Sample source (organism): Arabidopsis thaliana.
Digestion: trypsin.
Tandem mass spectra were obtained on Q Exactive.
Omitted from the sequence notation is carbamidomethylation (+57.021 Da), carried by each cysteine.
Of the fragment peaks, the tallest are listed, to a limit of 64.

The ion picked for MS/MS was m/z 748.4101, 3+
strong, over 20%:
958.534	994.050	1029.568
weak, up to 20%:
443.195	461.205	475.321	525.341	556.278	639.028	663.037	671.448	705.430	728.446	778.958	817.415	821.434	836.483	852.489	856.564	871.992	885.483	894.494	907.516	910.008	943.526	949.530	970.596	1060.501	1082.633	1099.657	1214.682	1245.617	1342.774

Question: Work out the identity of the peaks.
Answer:
* 475.321 = y4+
* 671.448 = y6+
* 856.564 = y8+
* 1099.657 = y10+
* 1214.682 = y11+
* 1342.774 = y12+
* 778.958 = y14++
* 852.489 = y15++
* 910.008 = y16++
* 958.534 = y17++
* 994.050 = y18++
* 663.037 = y18+++
* 1029.568 = y19++
* 1082.633 = y10-NH3+
* 949.530 = y17-H2O++
* 461.205 = int. PDFT
* 525.341 = int. PVSLK

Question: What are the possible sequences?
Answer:
1. GQAAPDFTLKDQN(+0.98)GKPVSLKK (0.90)
2. GQAAPDFTLKDQ(+0.98)NGKPVSLKK (0.05)
The peaks do not settle the modification site.